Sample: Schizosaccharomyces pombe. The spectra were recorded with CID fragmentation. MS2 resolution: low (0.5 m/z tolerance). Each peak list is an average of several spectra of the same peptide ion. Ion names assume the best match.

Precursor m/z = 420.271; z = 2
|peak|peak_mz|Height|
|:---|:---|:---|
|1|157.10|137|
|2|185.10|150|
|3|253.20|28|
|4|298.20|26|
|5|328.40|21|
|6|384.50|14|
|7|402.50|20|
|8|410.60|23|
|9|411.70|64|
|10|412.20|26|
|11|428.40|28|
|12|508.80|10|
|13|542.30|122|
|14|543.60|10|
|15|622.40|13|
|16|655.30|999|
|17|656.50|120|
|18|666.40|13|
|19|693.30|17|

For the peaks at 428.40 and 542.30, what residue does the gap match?
The step is 113.90; asparagine (N) has residue mass 114.04 and matches it.

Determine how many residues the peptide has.
Its length is 8 residues.

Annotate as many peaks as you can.
ion	m/z
a2	157.10
b2	185.10
b3	298.20
y6^2	328.40
b4	412.20
y4	428.40
y5	542.30
b6	622.40
y6	655.30

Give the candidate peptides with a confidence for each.
AILNPLAK
Confidence: almost certain
Alternative assignments: n/a

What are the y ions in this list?
y4, y5 and y6.